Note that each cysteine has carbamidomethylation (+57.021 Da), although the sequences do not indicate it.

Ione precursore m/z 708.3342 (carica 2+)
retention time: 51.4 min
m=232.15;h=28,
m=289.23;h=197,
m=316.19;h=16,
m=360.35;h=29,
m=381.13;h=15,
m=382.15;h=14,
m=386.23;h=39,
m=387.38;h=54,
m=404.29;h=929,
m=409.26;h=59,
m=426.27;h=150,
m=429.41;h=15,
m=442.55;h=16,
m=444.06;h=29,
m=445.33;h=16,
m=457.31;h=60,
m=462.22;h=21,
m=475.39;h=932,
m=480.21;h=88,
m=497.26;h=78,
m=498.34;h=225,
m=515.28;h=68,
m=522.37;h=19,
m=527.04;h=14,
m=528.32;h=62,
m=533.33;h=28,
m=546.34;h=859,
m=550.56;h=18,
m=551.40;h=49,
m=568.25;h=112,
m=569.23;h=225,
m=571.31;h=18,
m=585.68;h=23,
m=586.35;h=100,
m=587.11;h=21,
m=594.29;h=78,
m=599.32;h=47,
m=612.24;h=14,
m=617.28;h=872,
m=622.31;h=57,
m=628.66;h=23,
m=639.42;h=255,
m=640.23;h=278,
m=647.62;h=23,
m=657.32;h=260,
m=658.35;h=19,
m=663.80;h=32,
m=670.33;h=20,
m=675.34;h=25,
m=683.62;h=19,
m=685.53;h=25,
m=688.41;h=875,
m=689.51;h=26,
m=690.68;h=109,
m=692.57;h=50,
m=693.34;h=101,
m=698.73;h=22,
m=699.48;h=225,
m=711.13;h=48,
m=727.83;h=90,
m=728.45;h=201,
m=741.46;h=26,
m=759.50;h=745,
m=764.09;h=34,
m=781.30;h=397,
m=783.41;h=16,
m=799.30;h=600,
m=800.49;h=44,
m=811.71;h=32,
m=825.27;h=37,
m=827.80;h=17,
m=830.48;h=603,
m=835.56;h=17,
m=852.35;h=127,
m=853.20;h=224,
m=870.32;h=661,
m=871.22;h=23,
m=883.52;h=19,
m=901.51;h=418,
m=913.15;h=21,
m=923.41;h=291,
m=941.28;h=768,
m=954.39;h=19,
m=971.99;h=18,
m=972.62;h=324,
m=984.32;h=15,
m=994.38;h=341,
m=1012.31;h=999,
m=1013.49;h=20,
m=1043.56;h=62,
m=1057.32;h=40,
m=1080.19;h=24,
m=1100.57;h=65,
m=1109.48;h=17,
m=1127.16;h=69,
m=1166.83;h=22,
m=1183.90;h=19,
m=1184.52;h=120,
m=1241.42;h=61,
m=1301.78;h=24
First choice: none found
Measured neutral mass: 1414.654 Da

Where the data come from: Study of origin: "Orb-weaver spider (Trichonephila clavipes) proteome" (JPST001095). Sample source (organism): Trichonephila clavipes. Recorded for this sample: material: dragline silk. The proteins were cleaved with trypsin. Instrument | LTQ Orbitrap. Expect fragment mass errors of up to 0.5 m/z.